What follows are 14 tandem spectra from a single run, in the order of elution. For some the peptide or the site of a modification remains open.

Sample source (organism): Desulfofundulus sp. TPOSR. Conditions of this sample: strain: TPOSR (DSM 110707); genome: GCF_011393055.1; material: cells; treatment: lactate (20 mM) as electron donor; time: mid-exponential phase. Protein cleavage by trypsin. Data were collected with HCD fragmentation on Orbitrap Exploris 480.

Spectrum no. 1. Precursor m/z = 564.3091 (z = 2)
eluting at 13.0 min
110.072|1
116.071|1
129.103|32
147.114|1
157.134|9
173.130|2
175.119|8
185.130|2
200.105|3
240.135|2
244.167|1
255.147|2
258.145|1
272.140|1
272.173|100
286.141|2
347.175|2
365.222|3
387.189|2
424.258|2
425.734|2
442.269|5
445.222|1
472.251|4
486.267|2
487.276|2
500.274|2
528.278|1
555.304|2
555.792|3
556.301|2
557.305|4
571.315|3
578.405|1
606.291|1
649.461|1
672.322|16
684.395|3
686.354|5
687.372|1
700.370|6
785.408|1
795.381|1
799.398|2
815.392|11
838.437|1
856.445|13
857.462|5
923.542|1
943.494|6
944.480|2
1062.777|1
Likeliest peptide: AIKEELGDPR
Posterior probability: 99%
Calculated mass: 1126.5982 Da
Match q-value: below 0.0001
From protein: Aldehyde ferredoxin oxidoreductase (GFC01_00380, A0A6N7ILA7)
Protein positions: 150-159
Measured neutral mass: 1126.604 Da
Order not shown by the fragments: A1-I2, G7-D8
Annotated peaks:
y1	175.119
y2	272.173
y5	557.305
y6	686.354
y7	815.392
y8	943.494
y8^2+	472.251
b2	185.130
b4	442.269
b5	571.315
b6	684.395
b8	856.445
y2-17	255.147
b4-18	424.258
b8-18	838.437
a2	157.134
prec-18^2+	555.304
prec-17^2+	555.792
internal-KE-18	240.135
internal-KE	258.145
internal-LGD	286.141
internal-KEE	387.189
internal-IKEE	500.274

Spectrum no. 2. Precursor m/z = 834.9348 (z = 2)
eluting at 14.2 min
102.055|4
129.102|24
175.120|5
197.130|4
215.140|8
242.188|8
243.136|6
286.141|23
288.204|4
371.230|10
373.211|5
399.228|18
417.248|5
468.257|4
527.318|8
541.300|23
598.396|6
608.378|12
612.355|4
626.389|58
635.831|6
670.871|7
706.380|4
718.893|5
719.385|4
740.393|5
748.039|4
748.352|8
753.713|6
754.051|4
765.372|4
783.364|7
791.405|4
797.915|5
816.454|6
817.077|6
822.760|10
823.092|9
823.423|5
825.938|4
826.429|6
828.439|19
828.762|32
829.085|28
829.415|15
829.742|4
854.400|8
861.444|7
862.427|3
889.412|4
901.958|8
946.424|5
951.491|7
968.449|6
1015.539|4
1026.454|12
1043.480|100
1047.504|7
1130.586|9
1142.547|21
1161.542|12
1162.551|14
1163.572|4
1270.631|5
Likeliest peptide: VGEIKVPGGQKEGEANG
Posterior probability: 90%
Calculated mass: 1667.8479 Da
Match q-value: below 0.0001
From protein: 2-oxoglutarate ferredoxin oxidoreductase subunit beta (SAMN02745219_02101, A0A1M6HU90)
Protein positions: 238-254
Measured neutral mass: 1667.855 Da
Order not shown by the fragments: V1-E3, G9-A15, N16-G17
Annotated peaks:
y9	889.412
y10	946.424
y11	1043.480
y12	1142.547
y13	1270.631
y13^2+	635.831
b3	286.141
b4	399.228
b5	527.318
b6	626.389
b15^2+	740.393
y11-17	1026.454
b6-18	608.378
a2	129.102
a4	371.230
a6	598.396
prec-18^2+	825.938
prec-17^2+	826.429
internal-VP	197.130
internal-EI-28	215.140
internal-IK	242.188
internal-EI	243.136
internal-PGGQK	468.257
immonium E	102.055

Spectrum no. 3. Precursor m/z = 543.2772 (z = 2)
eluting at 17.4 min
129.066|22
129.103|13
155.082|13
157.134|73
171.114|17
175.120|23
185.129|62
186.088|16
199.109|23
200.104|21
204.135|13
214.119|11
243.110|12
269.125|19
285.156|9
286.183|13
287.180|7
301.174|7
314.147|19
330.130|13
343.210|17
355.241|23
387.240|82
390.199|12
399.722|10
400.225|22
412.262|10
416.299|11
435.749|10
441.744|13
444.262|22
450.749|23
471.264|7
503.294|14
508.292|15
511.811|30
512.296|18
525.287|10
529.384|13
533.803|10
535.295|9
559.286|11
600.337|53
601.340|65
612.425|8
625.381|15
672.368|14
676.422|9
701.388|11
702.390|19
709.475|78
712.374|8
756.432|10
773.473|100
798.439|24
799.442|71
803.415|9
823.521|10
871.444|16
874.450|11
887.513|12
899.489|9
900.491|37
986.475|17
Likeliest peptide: VDDMLTHVR
Posterior probability: 90%
Calculated mass: 1084.5335 Da
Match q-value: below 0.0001
Measured neutral mass: 1084.540 Da
Order not shown by the fragments: T6-V8
Annotated peaks:
y1	175.120
y4	512.296
y5	625.381
y7	871.444
y8	986.475
b3	330.130

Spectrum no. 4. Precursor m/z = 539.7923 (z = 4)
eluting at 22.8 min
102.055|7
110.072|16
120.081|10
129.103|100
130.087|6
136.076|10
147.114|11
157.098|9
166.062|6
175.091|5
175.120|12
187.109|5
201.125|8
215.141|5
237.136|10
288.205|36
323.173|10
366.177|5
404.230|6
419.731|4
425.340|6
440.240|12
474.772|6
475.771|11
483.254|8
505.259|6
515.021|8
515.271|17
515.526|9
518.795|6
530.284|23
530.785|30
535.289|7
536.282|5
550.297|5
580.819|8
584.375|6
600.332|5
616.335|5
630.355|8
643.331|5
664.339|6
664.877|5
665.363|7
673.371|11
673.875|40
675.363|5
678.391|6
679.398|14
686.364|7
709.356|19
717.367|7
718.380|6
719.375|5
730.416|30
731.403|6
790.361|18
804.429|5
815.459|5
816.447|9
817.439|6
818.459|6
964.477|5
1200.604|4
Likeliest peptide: VHELAKELDIESKELM(ox)QK
Posterior probability: 99%
Calculated mass: 2155.1195 Da
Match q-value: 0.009
From protein: Translation initiation factor IF-2 (infB, A0A1M6B4N7)
Protein positions: 6-23
Measured neutral mass: 2155.140 Da
Order not shown by the fragments: L4-A5, L8-E11, S12-K13, L15-Q17
Annotated peaks:
y1	147.114
y4	535.289
y5	664.339
y7^2+	440.240
y11^2+	675.363
y13^3+	536.282
y17^3+	686.364
y17^4+	515.021
b2	237.136
b3	366.177
b5	550.297
b6	678.391
b7^2+	404.230
y1-18	129.103
y1-17	130.087
immonium E	102.055
immonium H	110.072
y17^4+ isotope	515.271
y17^4+ 2nd isotope	515.526

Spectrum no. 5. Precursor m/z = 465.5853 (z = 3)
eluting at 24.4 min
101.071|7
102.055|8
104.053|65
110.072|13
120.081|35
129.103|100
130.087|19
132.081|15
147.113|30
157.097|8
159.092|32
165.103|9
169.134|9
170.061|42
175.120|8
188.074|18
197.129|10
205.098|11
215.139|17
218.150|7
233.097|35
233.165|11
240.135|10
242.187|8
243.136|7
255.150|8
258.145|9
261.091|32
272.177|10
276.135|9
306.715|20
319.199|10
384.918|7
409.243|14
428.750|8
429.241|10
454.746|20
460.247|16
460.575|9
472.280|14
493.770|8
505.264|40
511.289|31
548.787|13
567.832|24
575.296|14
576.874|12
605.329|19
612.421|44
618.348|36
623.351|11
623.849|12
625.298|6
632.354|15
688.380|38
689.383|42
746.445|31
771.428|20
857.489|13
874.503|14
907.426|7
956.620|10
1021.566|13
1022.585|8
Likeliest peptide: MEIFQKIGETAK
Posterior probability: 99%
Calculated mass: 1393.7275 Da
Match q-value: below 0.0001
Measured neutral mass: 1393.734 Da
Order not shown by the fragments: G8-E9
Annotated peaks:
y1	147.113
y2	218.150
y3	319.199
y5	505.264
y6	618.348
y7	746.445
y8	874.503
y9	1021.566
y9^2+	511.289
y10^2+	567.832
y11^2+	632.354
b2	261.091
y1-18	129.103
y1-17	130.087
y8-18^2+	428.750
y8-17^2+	429.241
y11-18^2+	623.351
a2	233.097
internal-EI-28	215.139
internal-KI	242.187
internal-EI	243.136
internal-FQ	276.135
immonium Q	101.071
immonium E	102.055
immonium M	104.053
immonium F	120.081
y11-18^2+ isotope	623.849

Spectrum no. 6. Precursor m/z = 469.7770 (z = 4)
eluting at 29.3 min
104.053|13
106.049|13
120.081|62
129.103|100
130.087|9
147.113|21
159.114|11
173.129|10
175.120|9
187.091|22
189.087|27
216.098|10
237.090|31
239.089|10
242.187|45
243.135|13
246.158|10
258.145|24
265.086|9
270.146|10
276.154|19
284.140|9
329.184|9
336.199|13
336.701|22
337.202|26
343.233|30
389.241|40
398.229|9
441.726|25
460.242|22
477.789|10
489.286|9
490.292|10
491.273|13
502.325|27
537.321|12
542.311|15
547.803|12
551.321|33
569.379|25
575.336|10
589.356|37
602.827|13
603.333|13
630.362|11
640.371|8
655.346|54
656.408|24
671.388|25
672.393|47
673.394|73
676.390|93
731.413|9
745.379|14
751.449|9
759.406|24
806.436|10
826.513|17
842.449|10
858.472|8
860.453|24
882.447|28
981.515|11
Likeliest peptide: LKTPSGKIEFVSSLLEK
Posterior probability: 99%
Calculated mass: 1875.0717 Da
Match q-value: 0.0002
From protein: Thiosulfate reductase / polysulfide reductase chain A (SAMN02745219_00144, A0A1M6AHT1)
Protein positions: 535-551
Measured neutral mass: 1875.079 Da
Order not shown by the fragments: L1-K2, P4-E9
Annotated peaks:
y1	147.113
y2	276.154
y3	389.241
y4	502.325
y5	589.356
y6	676.390
b2	242.187
b3	343.233
b9^2+	477.789
b10^2+	551.321
y1-18	129.103
y1-17	130.087
y2-18	258.145
b10-18^2+	542.311
immonium F	120.081

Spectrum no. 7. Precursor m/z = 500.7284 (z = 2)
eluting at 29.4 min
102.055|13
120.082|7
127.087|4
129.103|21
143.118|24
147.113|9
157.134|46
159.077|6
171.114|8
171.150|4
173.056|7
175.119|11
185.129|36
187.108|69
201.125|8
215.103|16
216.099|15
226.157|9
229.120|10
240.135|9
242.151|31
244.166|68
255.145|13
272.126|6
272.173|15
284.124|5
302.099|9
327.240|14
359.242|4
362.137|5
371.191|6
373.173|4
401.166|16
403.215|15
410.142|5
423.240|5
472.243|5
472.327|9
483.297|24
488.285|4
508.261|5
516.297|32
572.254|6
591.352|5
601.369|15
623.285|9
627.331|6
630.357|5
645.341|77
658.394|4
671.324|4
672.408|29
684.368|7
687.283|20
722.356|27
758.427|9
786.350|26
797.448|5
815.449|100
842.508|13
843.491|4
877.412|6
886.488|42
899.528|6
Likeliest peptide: DVVDMFM(ox)K
Posterior probability: 50%
Next best: DVVDM(ox)FMK, probability 40%
Measured neutral mass: 999.442 Da
Annotated peaks, assuming the first:
y1	147.113
y4	572.254
y5	687.283
y6	786.350
b2	215.103
y1-18	129.103
y4-64	508.261
y5-64	623.285
y6-64	722.356
a2	187.108
immonium F	120.082

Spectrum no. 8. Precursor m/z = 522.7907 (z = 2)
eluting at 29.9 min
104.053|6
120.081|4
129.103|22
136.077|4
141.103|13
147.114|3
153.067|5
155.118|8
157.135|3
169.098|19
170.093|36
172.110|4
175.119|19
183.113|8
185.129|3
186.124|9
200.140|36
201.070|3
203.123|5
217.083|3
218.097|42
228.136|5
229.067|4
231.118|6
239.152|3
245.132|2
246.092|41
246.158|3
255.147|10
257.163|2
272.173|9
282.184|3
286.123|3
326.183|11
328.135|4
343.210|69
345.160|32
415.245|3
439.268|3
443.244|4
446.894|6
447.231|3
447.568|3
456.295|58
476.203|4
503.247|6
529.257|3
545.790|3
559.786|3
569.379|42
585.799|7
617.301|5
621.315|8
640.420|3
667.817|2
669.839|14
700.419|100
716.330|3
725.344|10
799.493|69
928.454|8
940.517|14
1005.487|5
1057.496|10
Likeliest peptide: NMVMILAPR
Posterior probability: 99%
Calculated mass: 1043.5620 Da
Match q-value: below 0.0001
From protein: Translation initiation factor IF-3 (infC, A0A1M6F777)
Protein positions: 174-182
Measured neutral mass: 1043.567 Da
Order not shown by the fragments: N1-M2
Annotated peaks:
y1	175.119
y2	272.173
y3	343.210
y4	456.295
y5	569.379
y6	700.419
y7	799.493
b2	246.092
b3	345.160
b4	476.203
y2-17	255.147
y3-17	326.183
y4-17	439.268
b2-17	229.067
b3-17	328.135
a2	218.097
internal-AP-28	141.103
internal-LA-28	157.135
internal-AP	169.098
internal-LA	185.129
internal-MV-28	203.123
internal-MV	231.118
internal-MI	245.132
internal-LAP	282.184
immonium M	104.053

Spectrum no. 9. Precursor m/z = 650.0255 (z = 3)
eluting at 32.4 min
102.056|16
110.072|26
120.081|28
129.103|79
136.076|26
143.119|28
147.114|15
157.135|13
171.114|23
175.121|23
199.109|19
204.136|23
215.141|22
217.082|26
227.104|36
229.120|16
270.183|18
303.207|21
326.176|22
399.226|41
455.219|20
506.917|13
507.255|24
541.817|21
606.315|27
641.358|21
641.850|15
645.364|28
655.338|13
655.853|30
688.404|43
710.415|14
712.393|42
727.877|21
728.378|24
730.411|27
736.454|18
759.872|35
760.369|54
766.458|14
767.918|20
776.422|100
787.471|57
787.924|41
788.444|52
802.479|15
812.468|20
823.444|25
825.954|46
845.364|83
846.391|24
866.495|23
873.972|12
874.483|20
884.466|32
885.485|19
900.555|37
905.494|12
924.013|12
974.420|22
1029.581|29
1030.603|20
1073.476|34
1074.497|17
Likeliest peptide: TDEAIEVLHKAIELNPR
Posterior probability: 90%
Calculated mass: 1947.0425 Da
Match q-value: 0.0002
From protein: Tetratricopeptide repeat-containing protein (SAMN02745219_00875, A0A1M6DA09)
Protein positions: 109-125
Measured neutral mass: 1947.055 Da
Order not shown by the fragments: E3-A4, I5-K10, A11-P16
Annotated peaks:
y1	175.121
y7	812.468
y13^2+	766.458
y15^2+	866.495
y16^2+	924.013
b2	217.082
immonium E	102.056
immonium H	110.072

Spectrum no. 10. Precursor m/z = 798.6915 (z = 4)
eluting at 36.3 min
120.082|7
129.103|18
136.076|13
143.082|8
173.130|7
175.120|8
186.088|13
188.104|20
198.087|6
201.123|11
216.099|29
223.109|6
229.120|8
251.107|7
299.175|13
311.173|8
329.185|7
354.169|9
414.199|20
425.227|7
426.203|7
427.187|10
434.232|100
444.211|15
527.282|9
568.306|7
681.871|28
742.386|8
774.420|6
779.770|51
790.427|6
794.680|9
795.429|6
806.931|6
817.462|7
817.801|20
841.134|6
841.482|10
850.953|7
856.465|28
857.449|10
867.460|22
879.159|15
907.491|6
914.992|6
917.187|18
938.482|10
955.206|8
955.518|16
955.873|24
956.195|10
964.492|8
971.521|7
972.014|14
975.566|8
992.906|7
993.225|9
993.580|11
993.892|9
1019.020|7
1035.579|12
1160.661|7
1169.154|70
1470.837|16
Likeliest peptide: NTLDINAIPAVKELSHLPVIADPSHGTGRR
Posterior probability: 90%
Calculated mass: 3190.7211 Da
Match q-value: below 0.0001
Measured neutral mass: 3190.737 Da
Order not shown by the fragments: N1-T2, P9-V11, E13-S15, H16-L17, P18-D22, P23-R29
Annotated peaks:
y1	175.120
y8	867.460
y8^2+	434.232
y13^2+	681.871
y15^2+	806.931
y18^2+	971.521
y19^2+	1035.579
y22^2+	1169.154
y22^3+	779.770
y23^3+	817.462
y24^3+	841.134
y25^3+	879.159
y27^3+	955.206
y28^3+	992.906
b2	216.099
b3	329.185
b4	444.211
b7	742.386
y8-18^2+	425.227
y9-18	964.492
b2-18	198.087
b3-18	311.173
b4-18	426.203
b4-17	427.187
b18-17^2+	955.518
a2	188.104
internal-LS-28	173.130
internal-NA	186.088
internal-LS	201.123
internal-LD	229.120
internal-INA	299.175
internal-DINA	414.199
y23^3+ isotope	817.801

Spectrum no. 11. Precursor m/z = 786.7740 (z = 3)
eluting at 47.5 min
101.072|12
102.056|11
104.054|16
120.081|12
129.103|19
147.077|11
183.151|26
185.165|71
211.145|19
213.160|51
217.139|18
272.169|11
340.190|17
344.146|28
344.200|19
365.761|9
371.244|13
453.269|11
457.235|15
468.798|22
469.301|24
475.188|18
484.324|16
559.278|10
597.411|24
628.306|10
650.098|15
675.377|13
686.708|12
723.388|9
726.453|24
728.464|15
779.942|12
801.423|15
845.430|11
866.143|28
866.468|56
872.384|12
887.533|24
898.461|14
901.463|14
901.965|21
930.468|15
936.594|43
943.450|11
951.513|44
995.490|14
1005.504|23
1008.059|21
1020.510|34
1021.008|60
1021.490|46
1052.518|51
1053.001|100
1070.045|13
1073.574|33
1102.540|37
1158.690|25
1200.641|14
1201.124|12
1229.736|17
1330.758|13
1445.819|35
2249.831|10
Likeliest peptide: VIMIDDIIDTAGTITQGAAALKK
Posterior probability: 90%
Calculated mass: 2357.2876 Da
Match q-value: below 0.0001
From protein: Ribose-phosphate pyrophosphokinase (prs, A0A1M6CUL5)
Protein positions: 238-260
Measured neutral mass: 2357.300 Da
Order not shown by the fragments: V1-I2, D5-I7, G12-I14, T15-K23
Annotated peaks:
y9	887.533
y12	1158.690
y13	1229.736
y14	1330.758
y15	1445.819
y15^2+	723.388
y16^2+	779.942
y19^2+	951.513
y20^2+	1008.059
y21^2+	1073.574
b2	213.160
b3	344.200
b11	1200.641
y1-18	129.103
a2	185.165
internal-IDD	344.146
internal-MIDD	475.188
immonium Q	101.072
immonium M	104.054

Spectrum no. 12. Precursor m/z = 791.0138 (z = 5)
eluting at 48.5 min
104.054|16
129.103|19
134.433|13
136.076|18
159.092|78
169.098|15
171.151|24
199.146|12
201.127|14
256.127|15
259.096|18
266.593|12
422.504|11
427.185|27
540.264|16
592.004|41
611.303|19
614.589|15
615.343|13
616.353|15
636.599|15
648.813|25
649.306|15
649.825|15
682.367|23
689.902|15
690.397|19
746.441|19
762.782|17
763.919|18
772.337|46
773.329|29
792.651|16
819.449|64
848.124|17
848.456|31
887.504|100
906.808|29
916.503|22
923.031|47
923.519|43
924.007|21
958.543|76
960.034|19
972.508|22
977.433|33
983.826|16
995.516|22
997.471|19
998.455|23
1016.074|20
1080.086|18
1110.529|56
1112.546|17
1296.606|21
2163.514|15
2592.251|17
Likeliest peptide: DYDAGHIPGAIWISPAEEIAAPANLAALKEALEAHVAR
Posterior probability: 90%
Calculated mass: 3950.0327 Da
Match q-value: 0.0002
From protein: Rhodanese-related sulfurtransferase (SAMN02745219_00175, A0A1M6AJZ1)
Protein positions: 147-184
Measured neutral mass: 3950.033 Da
Order not shown by the fragments: D1-I7, P8-I11, S14-I19, P22-N24, A26-K29, E30-L32, E33-R38
Annotated peaks:
y6	682.367
y9	995.516
y13^2+	689.902
y14^2+	746.441
y17^2+	887.504
y17^3+	592.004
y18^2+	923.031
y19^2+	958.543
y25^3+	848.124
b7	772.337
b11	1110.529
b12	1296.606
b12^2+	648.813
internal-PA	169.098
internal-EE	259.096
internal-PAEE	427.185
internal-PAEEIA	611.303
immonium Y	136.076
immonium W	159.092
y25^3+ isotope	848.456

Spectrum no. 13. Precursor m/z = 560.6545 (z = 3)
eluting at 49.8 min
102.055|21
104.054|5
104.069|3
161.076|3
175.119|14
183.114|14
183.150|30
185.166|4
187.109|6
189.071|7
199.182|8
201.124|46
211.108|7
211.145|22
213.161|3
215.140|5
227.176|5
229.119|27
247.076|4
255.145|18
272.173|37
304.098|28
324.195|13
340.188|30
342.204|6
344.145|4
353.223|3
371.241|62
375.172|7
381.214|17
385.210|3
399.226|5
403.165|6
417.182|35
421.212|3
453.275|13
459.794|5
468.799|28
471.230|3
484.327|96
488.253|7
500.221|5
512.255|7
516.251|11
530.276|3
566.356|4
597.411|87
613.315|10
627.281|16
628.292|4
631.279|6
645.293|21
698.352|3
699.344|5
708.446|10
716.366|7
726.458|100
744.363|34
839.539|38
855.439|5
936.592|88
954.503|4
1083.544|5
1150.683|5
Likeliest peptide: EVLGMDVPLELIVPR
Posterior probability: 99%
Calculated mass: 1678.9328 Da
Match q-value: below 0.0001
From protein: DRTGG domain-containing protein (SAMN02745219_01242, A0A1M6EMC6)
Protein positions: 57-71
Measured neutral mass: 1678.942 Da
Order not shown by the fragments: E1-V2
Annotated peaks:
y1	175.119
y2	272.173
y3	371.241
y4	484.327
y5	597.411
y6	726.458
y7	839.539
y8	936.592
y8^2+	468.799
y10	1150.683
b2	229.119
b3	342.204
b4	399.226
b6	645.293
b7	744.363
b9	954.503
b10	1083.544
y2-17	255.145
y6-18	708.446
y8-18^2+	459.794
b2-18	211.108
b3-18	324.195
b4-18	381.214
b5-18	512.255
b6-18	627.281
a1	102.055
a2	201.124
a7	716.366
internal-GM-28	161.076
internal-PL-28	183.150
internal-VL-28	185.166
internal-GM	189.071
internal-LI-28	199.182
internal-PL	211.145
internal-VL	213.161
internal-LI	227.176
internal-MD	247.076
internal-GMD	304.098
internal-PLE	340.188
internal-GMDV	403.165
internal-LGMD	417.182
internal-PLEL	453.275
internal-PLELI	566.356
immonium M	104.054

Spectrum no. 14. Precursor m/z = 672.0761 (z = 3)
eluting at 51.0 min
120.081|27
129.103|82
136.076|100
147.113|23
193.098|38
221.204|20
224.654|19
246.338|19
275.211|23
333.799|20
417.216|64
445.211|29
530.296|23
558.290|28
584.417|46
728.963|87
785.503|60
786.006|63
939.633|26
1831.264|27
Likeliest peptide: (pyro)-QLGYILFEKLELPVIKK
Posterior probability: 90%
Calculated mass: 2013.1914 Da
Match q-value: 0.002
From protein: DNA polymerase I (polA, A0A1M6FAG6)
Protein positions: 543-559
Measured neutral mass: 2013.206 Da
Order not shown by the fragments: Q1-Y4, L6-K9, L10-L12, P13-I15
Annotated peaks:
y1	147.113
y2	275.211
y5	584.417
y8	939.633
y12^2+	728.963
y13^2+	785.503
b4	445.211
b5	558.290
y1-18	129.103
a4	417.216
a5	530.296
immonium F	120.081
immonium Y	136.076
y13^2+ isotope	786.006